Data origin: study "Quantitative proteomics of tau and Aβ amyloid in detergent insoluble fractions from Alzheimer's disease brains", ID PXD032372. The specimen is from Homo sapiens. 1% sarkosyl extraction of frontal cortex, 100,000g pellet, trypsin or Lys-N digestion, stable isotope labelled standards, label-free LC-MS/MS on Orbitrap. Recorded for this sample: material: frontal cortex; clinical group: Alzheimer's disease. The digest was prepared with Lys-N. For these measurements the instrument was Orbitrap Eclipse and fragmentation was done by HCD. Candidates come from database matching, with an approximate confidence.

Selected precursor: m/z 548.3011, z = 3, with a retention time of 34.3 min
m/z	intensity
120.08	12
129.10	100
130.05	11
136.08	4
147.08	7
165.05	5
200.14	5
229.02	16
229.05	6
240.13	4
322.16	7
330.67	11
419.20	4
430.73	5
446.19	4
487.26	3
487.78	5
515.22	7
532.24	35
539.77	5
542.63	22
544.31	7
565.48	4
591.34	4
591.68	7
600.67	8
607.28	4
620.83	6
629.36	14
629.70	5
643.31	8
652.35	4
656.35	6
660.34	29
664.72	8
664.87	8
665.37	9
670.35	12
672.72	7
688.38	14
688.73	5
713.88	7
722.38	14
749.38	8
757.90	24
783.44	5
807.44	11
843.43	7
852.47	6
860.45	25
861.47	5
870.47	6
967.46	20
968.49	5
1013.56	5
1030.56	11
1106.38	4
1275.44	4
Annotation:
- 200.14: b2
- 322.16: y6-NH3++
- 330.67: y6++
- 430.73: y8++
- 515.22: y5-NH3
- 532.24: y5
- 542.63: precursor-NH3+++
- 620.83: y13-NH3++
- 629.36: y13++
- 643.31: y6-NH3
- 652.35: b8-H2O
- 656.35: y14-NH3++
- 660.34: y6
- 664.87: y14++
- 665.37: y14++ isotope
- 670.35: b8
- 713.88: y15-NH3++
- 722.38: y15++
- 749.38: y16-NH3++
- 757.90: y16++
- 783.44: b9
- 843.43: y8-NH3
- 852.47: b10-H2O
- 860.45: y8
- 870.47: b10
- 1030.56: y10
Matches:
1. KADAGGLGISIKGGREN: 99%
Elemental formula: C68H119N23O24
Precursor mass error: +1.0 ppm
Explained intensity: 49%
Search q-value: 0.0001
Organism: Homo sapiens
Observed mass: 1641.881 Da